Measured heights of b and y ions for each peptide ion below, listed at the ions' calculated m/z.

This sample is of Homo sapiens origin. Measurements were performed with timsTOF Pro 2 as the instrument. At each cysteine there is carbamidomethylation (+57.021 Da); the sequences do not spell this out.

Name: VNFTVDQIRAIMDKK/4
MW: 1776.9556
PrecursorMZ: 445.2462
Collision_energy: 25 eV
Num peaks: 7
275.208 88 y2
487.794 62 y8^2
521.275 59 y4
609.337 74 y10^2
658.871 100 y11^2
709.395 52 y12^2
1316.735 40 y11

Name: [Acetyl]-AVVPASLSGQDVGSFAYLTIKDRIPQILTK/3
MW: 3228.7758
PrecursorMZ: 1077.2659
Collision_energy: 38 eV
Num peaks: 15
312.192 64 b3
567.314 100 b6
680.398 31 b7
767.430 78 b8
952.510 41 b10
960.569 32 y16^2
1004.086 46 y17^2
1032.596 38 y18^2
1082.130 83 y19^2
1139.644 20 y20^2
1203.673 64 y21^2
1232.184 64 y22^2
1275.700 70 y23^2
1332.242 97 y24^2
1459.803 88 y27^2

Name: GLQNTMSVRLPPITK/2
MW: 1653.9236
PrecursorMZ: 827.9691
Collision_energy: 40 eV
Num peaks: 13
413.214 54 b4
458.297 61 y4
514.262 70 b5
555.350 71 y5
668.434 100 y6
824.535 31 y7
923.604 98 y8
1010.636 35 y9
1100.588 38 b10
1242.724 72 y11
1356.767 83 y12
1407.778 58 b13
1508.825 8 b14

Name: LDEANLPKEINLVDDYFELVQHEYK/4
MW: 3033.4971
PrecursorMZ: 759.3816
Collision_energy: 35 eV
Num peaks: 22
310.176 57 y2
429.198 52 b4
439.219 45 y3
458.748 100 y7^2
505.761 100 b9^2
543.241 71 b5
576.278 56 y4
596.803 73 y9^2
656.325 55 b6
704.336 64 y5
735.849 63 y11^2
793.362 84 y12^2
803.405 28 y6
840.428 68 b15^2
842.896 69 y13^2
899.438 55 y14^2
916.489 37 y7
956.460 84 y15^2
1045.531 64 y8
1077.523 56 y17^2
1237.642 57 b11
1585.717 26 y12

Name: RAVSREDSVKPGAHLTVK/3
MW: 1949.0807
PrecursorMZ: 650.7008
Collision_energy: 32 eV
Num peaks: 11
347.229 55 y3
407.712 100 b7^2
411.745 74 y8^2
460.313 82 y4
677.365 72 b13^2
802.437 70 b15^2
812.444 55 y15^2
822.483 51 y8
902.495 7 b17^2
950.578 44 y9
1136.679 7 y11

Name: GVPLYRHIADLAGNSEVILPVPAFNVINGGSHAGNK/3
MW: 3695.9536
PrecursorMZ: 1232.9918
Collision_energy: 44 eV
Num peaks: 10
318.177 52 y3
839.937 52 y17^2
896.479 100 y18^2
953.513 85 b18^2
1010.055 77 b19^2
1235.690 89 b11
1306.727 45 b12
1482.745 41 y15
1581.813 83 y16
1678.866 19 y17

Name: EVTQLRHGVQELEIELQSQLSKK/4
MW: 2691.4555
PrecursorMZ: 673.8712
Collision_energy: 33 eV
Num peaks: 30
330.166 55 b3
345.711 45 y6^2
362.240 57 y3
409.740 33 y7^2
432.738 40 b7^2
461.249 44 b8^2
466.282 100 y8^2
475.324 49 y4
587.346 58 y10^2
603.382 45 y5
639.333 57 b11^2
690.414 41 y6
695.875 57 b12^2
708.409 48 y12^2
727.410 46 b6
760.397 44 b13^2
772.930 53 y13^2
816.939 44 b14^2
818.473 56 y7
864.469 47 b7
881.460 52 b15^2
915.004 58 y16^2
931.557 41 y8
1002.031 58 b17^2
1020.559 30 b9
1060.600 26 y9
1061.584 30 y18^2
1109.577 22 b19^2
1173.684 26 y10
1302.726 21 y11

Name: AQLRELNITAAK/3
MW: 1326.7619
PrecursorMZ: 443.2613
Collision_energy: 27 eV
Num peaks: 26
218.150 23 y2
289.187 20 y3
356.211 3 b6^2
390.235 61 y4
413.233 16 b7^2
430.248 13 y8^2
469.288 18 b4
469.775 11 b8^2
503.319 25 y5
508.298 25 y9^2
520.298 15 b9^2
555.817 13 b10^2
564.840 100 y10^2
591.336 12 b11^2
598.331 42 b5
617.362 18 y6
628.870 35 y11^2
711.415 21 b6
730.446 7 y7
825.458 59 b7
859.488 8 y8
938.542 15 b8
1015.589 5 y9
1039.589 5 b9
1110.627 7 b10
1128.674 2 y10

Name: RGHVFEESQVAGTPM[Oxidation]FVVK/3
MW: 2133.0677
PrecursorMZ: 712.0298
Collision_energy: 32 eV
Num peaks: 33
246.181 49 y2
368.707 53 y6^2
419.231 27 y7^2
428.209 40 b7^2
450.257 31 b4
471.725 68 b8^2
483.260 43 y9^2
492.318 29 y4
532.794 39 y10^2
535.754 100 b9^2
585.289 63 b10^2
597.326 42 b5
620.807 47 b11^2
639.353 32 y5
649.318 39 b12^2
699.842 11 b13^2
726.368 44 b6
736.406 27 y6
748.368 24 b14^2
837.454 36 y7
855.411 14 b7
894.475 45 y8
895.420 27 b16^2
942.443 20 b8
944.954 34 b17^2
965.512 50 y9
994.488 26 b18^2
1064.581 38 y10
1070.501 20 b9
1169.570 15 b10
1192.639 26 y11
1240.607 19 b11
1279.672 20 y12